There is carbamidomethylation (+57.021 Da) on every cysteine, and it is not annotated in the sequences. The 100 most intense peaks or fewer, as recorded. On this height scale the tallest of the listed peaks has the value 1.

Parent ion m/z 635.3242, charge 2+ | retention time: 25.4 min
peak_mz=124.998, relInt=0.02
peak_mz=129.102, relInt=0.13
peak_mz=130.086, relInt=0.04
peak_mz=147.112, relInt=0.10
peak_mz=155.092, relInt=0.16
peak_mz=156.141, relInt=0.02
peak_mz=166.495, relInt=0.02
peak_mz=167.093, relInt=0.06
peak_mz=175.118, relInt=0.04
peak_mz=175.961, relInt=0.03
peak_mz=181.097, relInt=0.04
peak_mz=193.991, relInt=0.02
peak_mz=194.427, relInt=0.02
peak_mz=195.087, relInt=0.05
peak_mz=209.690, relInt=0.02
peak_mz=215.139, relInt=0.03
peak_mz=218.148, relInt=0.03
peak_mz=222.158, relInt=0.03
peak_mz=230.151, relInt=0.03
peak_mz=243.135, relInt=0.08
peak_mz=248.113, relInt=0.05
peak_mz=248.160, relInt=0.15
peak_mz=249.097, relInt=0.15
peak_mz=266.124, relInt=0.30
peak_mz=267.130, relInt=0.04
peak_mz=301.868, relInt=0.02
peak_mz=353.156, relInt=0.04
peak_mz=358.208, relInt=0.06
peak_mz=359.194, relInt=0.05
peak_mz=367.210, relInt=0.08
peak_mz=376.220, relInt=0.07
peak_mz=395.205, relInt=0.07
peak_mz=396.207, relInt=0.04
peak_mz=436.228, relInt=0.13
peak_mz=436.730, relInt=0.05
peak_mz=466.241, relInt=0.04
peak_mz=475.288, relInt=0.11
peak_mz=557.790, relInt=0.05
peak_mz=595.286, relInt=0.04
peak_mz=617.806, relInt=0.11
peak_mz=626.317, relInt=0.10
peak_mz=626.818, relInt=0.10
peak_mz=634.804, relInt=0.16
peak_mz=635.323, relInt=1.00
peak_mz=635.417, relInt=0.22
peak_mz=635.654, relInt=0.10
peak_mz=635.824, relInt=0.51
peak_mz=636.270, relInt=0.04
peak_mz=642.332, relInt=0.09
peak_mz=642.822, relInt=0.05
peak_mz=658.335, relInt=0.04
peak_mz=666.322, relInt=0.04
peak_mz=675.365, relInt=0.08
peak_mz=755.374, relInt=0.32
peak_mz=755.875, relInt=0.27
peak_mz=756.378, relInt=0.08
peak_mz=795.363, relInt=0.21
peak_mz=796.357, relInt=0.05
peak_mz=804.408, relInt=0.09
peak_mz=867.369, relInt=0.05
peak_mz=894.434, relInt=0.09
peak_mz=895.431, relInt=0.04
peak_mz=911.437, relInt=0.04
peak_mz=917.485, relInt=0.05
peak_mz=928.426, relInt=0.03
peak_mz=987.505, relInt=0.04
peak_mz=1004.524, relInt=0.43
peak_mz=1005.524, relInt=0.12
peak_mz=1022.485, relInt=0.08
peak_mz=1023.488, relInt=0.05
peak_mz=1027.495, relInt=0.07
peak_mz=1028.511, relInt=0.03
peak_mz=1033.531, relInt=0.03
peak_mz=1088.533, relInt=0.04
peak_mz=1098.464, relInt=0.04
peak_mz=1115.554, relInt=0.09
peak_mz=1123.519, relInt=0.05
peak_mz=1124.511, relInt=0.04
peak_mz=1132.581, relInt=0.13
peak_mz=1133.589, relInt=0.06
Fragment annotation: 147.112 is y1 +K, 248.160 is y2 +T, 376.220 is y3 +Q, 475.288 is y4 +V, 675.365 is y6 +AE, 804.408 is y7 +E, 917.485 is y8 +L, 1004.524 is y9 +S, 1132.581 is y10 +Q, 266.124 is b2 +HQ, 353.156 is b3 +S, 466.241 is b4 +L, 595.286 is b5 +E, 666.322 is b6 +A, 795.363 is b7 +E, 894.434 is b8 +V, 1022.485 is b9 +Q, 129.102 is y1-H2O, 130.086 is y1-NH3, 230.151 is y2-H2O, 358.208 is y3-H2O, 359.194 is y3-NH3, 658.335 is y6-NH3, 987.505 is y9-NH3, 1115.554 is y10-NH3, 557.790 is y10-H2O²⁺, 248.113 is b2-H2O, 249.097 is b2-NH3, 626.317 is p-H2O²⁺, 635.323 is p²⁺, 215.139 is internal LE-CO, 243.135 is internal LE, 267.130 is b2 iso1, 626.818 is p-H2O²⁺ iso1, 635.824 is p²⁺ iso1, 895.431 is b8 iso1, 1005.524 is y9 iso1, 1023.488 is b9 iso1, 1133.589 is y10 iso1
Proposed sequence: HQSLEAEVQTK (99%)
Modified residues: none; Precursor mass error: -1.8 ppm; Bonds covered: 10 of 10; From protein: Spectrin alpha chain, erythrocytic 1 (SPTA1, P02549); Protein positions: 94-104

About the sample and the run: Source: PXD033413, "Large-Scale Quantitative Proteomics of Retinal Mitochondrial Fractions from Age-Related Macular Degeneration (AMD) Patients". Sample: Homo sapiens. The proteins underwent trypsin digestion. The instrument was Orbitrap Fusion Lumos.